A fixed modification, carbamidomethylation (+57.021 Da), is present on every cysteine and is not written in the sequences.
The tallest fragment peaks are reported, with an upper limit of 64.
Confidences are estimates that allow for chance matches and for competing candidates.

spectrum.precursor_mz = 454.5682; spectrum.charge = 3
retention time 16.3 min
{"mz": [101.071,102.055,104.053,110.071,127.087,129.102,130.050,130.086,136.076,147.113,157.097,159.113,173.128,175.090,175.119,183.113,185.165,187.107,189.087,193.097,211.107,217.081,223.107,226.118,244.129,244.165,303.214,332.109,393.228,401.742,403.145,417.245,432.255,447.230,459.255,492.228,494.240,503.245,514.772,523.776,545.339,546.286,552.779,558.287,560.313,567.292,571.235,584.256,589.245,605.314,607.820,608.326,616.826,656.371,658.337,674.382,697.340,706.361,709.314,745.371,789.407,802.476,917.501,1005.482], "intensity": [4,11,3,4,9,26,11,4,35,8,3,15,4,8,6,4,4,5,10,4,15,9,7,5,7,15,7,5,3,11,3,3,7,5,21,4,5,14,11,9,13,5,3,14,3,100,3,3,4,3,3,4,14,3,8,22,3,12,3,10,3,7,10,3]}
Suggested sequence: (+42.01)-SVSEDKELERK, 99%
Calculated monoisotopic mass: 1360.6834 Da
Precursor mass error: -0.5 ppm
From protein: Calcyphosin-like protein (LOC116299150, A0A6P8ICR7)
Measured neutral mass: 1360.683 Da
Peaks accounted for:
ion	m/z
a1	102.055
y1-H2O	129.102
b1	130.050
y1-NH3	130.086
y1	147.113
int. VS-CO	159.113
int. VS	187.107
int. SE-CO	189.087
b2-H2O	211.107
int. SE	217.081
int. DK	244.129
y2	303.214
int. SED	332.109
y6-NH3^2+	393.228
y6^2+	401.742
y3	432.255
y7^2+	459.255
y8-H2O^2+	514.772
y8^2+	523.776
y4	545.339
y9-H2O^2+	558.287
y9^2+	567.292
y10-H2O^2+	607.820
y10-H2O^2+ 13C	608.326
y10^2+	616.826
y5-H2O	656.371
y5	674.382
y6	802.476
y7	917.501

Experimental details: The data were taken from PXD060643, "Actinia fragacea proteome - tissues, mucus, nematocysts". The analysed material came from Actinia fragacea. Recorded for this sample: extract: SDT buffer protein extract, trypsin digest. The peptides come from proteins digested with trypsin. The measurements were made on Q Exactive HF.